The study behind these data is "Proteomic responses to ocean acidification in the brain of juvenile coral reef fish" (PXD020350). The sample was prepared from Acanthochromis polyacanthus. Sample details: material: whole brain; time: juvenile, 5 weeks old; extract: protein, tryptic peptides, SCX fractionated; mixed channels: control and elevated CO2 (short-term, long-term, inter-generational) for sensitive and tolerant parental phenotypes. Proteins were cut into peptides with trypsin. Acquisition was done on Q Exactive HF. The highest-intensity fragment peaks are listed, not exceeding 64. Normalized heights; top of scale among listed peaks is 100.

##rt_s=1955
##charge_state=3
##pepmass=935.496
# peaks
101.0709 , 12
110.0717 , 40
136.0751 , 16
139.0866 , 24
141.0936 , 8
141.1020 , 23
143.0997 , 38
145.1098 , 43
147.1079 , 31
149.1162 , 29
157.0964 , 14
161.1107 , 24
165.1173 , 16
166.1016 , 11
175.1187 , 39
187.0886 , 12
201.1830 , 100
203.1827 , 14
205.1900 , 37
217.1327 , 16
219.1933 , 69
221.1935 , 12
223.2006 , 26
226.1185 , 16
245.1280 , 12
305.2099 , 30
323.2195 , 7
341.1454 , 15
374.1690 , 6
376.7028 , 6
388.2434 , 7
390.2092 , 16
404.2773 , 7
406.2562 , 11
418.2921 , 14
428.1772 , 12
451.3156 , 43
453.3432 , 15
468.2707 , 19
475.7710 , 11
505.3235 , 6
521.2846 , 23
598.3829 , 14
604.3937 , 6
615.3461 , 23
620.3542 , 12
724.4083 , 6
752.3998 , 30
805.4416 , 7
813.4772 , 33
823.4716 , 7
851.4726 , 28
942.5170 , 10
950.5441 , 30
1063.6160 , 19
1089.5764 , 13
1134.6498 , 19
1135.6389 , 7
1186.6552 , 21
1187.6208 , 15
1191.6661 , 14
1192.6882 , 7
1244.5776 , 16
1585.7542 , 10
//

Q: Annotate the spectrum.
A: 451.3156 is y1+ +K(itraq8) | 598.3829 is y2+ +F | 813.4772 is y5+ +GGT | 942.5170 is y6+ +E | 1089.5764 is y7+ +F | 1186.6552 is y8+ +P | 468.2707 is b1+ +(itraq8)-Y | 615.3461 is b2+ +F | 752.3998 is b3+ +H | 376.7028 is b3++ | 851.4726 is b4+ +V | 950.5441 is b5+ +V | 475.7710 is b5++ | 1063.6160 is b6+ +I | 1134.6498 is b7+ +A | 1191.6661 is b8+ +G | 724.4083 is a3+ | 823.4716 is a4+ | 226.1185 is internal-AGP | 341.1454 is internal-PQD | 374.1690 is internal-PFE | 428.1772 is internal-PQDS | 101.0709 is imm(Q) | 110.0717 is imm(H) | 136.0751 is imm(Y) | 305.2099 is tag ion

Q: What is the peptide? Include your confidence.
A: (itraq8)-YFHVVIAGPQDSPFEGGTFK(itraq8), probability 0.99

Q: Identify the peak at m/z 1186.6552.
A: m/z 1186.6552 is y8+: the last 8 residues (PFEGGTFK), charge 1+.

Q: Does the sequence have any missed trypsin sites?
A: None.